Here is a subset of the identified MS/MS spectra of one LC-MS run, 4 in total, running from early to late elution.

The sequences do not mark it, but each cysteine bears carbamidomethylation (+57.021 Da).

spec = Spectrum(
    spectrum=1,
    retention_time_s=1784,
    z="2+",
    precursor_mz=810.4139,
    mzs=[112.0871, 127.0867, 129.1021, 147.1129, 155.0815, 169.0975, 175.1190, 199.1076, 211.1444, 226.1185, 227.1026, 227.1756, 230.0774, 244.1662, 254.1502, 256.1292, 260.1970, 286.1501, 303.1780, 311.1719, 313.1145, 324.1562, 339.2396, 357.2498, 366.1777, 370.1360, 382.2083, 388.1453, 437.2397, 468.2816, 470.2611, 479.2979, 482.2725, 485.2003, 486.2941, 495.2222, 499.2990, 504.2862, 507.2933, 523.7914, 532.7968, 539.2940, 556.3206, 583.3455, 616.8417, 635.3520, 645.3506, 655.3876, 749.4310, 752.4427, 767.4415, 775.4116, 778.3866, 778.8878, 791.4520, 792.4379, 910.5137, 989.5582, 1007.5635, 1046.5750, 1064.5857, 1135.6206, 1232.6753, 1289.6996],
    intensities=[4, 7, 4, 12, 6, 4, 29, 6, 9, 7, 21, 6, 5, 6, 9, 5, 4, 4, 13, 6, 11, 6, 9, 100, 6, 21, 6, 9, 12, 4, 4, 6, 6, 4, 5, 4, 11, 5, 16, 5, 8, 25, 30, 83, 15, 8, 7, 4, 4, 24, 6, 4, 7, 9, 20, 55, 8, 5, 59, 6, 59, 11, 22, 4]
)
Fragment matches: 175.1190 (y1 +R) | 303.1780 (y3 +GA) | 499.2990 (y5 +PV) | 556.3206 (y6 +G) | 655.3876 (y7 +V) | 752.4427 (y8 +P) | 910.5137 (y10 +TG) | 1007.5635 (y11 +P) | 504.2862 (y11^2+) | 1064.5857 (y12 +G) | 532.7968 (y12^2+) | 1135.6206 (y13 +A) | 1232.6753 (y14 +P) | 616.8417 (y14^2+) | 1289.6996 (y15 +G) | 645.3506 (y15^2+) | 230.0774 (b2 +(carb)-GE) | 388.1453 (b4 +TG) | 485.2003 (b5 +P) | 286.1501 (y3-NH3) | 482.2725 (y5-NH3) | 539.2940 (y6-NH3) | 792.4379 (y9-NH3) | 989.5582 (y11-H2O) | 1046.5750 (y12-H2O) | 523.7914 (y12-H2O^2+) | 313.1145 (b3-H2O) | 370.1360 (b4-H2O) | 127.0867 (GP-CO internal) | 155.0815 (GP internal) | 169.0975 (PA internal) | 199.1076 (PT internal) | 226.1185 (GPA internal) | 254.1502 (GPV internal) | 256.1292 (TGP internal) | 311.1719 (GPVG internal) | 507.2933 (PVGPVG internal) | 112.0871 (immonium R-NH3)
What it could be: {"(carb)-GETGPAGPTGPVGPVGAR": "99%"}
Order taken from the database: G1-E2, T9-G10, P14-V15, G16-A17

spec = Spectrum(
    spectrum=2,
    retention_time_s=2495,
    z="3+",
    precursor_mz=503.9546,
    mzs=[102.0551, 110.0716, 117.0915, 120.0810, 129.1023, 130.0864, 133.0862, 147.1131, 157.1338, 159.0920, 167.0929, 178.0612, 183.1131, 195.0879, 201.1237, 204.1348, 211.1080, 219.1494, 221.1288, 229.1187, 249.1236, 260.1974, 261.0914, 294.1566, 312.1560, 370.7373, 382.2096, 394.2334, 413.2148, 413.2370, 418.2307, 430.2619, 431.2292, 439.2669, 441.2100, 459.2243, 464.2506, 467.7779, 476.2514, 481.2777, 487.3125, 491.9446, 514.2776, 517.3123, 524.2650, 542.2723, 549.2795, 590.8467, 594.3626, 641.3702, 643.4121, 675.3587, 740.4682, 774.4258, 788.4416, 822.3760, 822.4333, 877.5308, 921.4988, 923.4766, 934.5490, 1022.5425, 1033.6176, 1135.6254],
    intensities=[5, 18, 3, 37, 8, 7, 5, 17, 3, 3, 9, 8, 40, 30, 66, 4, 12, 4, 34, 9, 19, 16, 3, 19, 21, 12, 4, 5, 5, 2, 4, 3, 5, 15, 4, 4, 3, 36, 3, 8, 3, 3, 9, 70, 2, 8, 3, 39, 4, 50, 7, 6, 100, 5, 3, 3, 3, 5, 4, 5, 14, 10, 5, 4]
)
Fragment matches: 147.1131 (y1 +K) | 260.1974 (y2 +I) | 643.4121 (y6) | 740.4682 (y7 +P) | 370.7373 (y7^2+) | 877.5308 (y8 +H) | 439.2669 (y8^2+) | 934.5490 (y9 +G) | 467.7779 (y9^2+) | 1033.6176 (y10 +V) | 517.3123 (y10^2+) | 590.8467 (y11^2+ +F) | 394.2334 (y11^3+) | 641.3702 (y12^2+ +T) | 229.1187 (b2 +EV) | 129.1023 (y1-H2O) | 130.0864 (y1-NH3) | 211.1080 (b2-H2O) | 312.1560 (b3-H2O) | 459.2243 (b4-H2O) | 102.0551 (a1) | 201.1237 (a2) | 167.0929 (GH-CO internal) | 195.0879 (GH internal) | 221.1288 (TF-CO internal) | 249.1236 (TF internal) | 294.1566 (VGH internal) | 382.2096 (PGNL internal) | 481.2777 (PGNLV internal) | 594.3626 (PGNLVI internal) | 110.0716 (immonium H) | 120.0810 (immonium F)
What it could be: {"EVTFVGHPGNLVIK": "99%"}
Protein match: Nidogen-1 (NID1, P14543)
Order taken from the database: E1-V2, G9-V12

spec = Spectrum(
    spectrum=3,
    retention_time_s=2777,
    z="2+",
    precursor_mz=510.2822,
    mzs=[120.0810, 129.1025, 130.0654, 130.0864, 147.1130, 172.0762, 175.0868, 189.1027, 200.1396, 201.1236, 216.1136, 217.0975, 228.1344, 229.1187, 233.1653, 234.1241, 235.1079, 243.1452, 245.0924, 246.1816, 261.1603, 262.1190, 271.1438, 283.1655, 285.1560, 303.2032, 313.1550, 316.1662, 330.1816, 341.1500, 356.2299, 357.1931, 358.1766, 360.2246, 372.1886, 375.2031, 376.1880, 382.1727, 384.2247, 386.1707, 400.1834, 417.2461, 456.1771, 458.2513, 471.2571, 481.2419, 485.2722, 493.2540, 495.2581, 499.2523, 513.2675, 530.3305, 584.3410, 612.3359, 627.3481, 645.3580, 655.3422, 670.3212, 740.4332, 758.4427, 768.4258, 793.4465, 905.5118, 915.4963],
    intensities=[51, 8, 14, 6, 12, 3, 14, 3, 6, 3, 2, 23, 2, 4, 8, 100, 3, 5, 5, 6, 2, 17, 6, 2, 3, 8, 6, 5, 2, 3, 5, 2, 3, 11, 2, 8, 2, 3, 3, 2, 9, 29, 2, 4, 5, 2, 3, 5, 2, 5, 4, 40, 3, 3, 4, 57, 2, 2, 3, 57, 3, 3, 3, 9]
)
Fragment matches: 147.1130 (y1 +K) | 246.1816 (y2 +V) | 303.2032 (y3 +G) | 360.2246 (y4 +G) | 417.2461 (y5 +G) | 530.3305 (y6 +L) | 645.3580 (y7 +D) | 758.4427 (y8 +L) | 905.5118 (y9 +F) | 262.1190 (b2 +NF) | 375.2031 (b3 +L) | 129.1025 (y1-H2O) | 130.0864 (y1-NH3) | 627.3481 (y7-H2O) | 740.4332 (y8-H2O) | 245.0924 (b2-NH3) | 357.1931 (b3-H2O) | 358.1766 (b3-NH3) | 234.1241 (a2) | 201.1236 (LD-CO internal) | 228.1344 (LGG internal) | 229.1187 (LD internal) | 233.1653 (FL-CO internal) | 261.1603 (FL internal) | 285.1560 (LGGG internal) | 376.1880 (FLD internal) | 120.0810 (immonium F)
What it could be: {"NFLDLGGGVK": "99%"}
Protein match: Succinate--CoA ligase [GDP-forming] subunit beta, mitochondrial (SUCLG2, Q96I99)
Order taken from the database: none

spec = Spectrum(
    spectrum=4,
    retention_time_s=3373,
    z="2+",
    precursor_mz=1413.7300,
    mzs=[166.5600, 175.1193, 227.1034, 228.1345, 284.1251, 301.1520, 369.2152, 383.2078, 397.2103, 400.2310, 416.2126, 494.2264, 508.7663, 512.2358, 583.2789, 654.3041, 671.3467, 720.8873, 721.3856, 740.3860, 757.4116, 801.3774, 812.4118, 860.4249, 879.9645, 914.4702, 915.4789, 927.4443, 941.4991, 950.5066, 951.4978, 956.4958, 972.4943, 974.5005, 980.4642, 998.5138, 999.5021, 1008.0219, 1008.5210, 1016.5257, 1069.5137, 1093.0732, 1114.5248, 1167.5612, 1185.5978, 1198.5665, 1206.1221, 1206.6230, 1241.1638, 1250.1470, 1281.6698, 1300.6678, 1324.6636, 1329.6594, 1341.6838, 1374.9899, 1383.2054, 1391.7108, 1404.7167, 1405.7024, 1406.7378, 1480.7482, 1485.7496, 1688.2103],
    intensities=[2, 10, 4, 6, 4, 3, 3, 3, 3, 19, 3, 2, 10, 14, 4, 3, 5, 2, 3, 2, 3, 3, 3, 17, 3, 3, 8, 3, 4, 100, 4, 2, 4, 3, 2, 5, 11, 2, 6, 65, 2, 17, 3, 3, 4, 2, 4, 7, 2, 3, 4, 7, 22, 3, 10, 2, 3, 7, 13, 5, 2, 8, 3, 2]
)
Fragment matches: 175.1193 (y1 +R) | 400.2310 (y4 +PGA) | 757.4116 (y7 +SNR) | 915.4789 (y9 +GT) | 1016.5257 (y10 +T) | 1341.6838 (y13 +PLD) | 720.8873 (y14^2+ +V) | 950.5066 (y19^2+) | 1008.0219 (y20^2+ +D) | 1093.0732 (y22^2+ +GL) | 1206.1221 (y24^2+ +PE) | 228.1345 (b2 +VQ) | 416.2126 (b4 +TS) | 812.4118 (b8) | 927.4443 (b9 +D) | 1069.5137 (b11 +AA) | 1329.6594 (b13 +FI) | 1485.7496 (b15 +GV) | 383.2078 (y4-NH3) | 740.3860 (y7-NH3) | 998.5138 (y10-H2O) | 999.5021 (y10-NH3) | 1114.5248 (y11-NH3) | 1324.6636 (y13-NH3) | 1480.7482 (y15-NH3) | 941.4991 (y19-H2O^2+) | 980.4642 (b10-H2O) | 1198.5665 (b12-H2O) | 1404.7167 (p-H2O^2+) | 227.1034 (PE internal) | 284.1251 (PEG internal) | 397.2103 (PEGL internal) | 512.2358 (PEGLD internal) | 721.3856 (y14^2+ isotope) | 1206.6230 (y24^2+ isotope)
What it could be: {"VQTSPEGLDAAFIGVPLDTGTSNRPGAR": "99%"}
Protein match: Guanidino acid hydrolase, mitochondrial (AGMAT, Q9BSE5)
Order taken from the database: V1-Q2, T3-S4, P5-E6, G7-L8, F12-I13, P16-D18, G20-T21, S22-R24, P25-A27

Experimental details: The sample material stems from Homo sapiens. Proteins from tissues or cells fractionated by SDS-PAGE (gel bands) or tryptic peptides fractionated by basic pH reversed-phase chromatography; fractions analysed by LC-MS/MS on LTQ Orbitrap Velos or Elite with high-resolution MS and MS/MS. The sample: clinical group: histologically normal; time: adult; material: kidney; extract: basic reversed-phase peptide fractionation; method: basic reversed-phase fractionation, LTQ Orbitrap Velos; fraction: 15. The fragmentation method was HCD.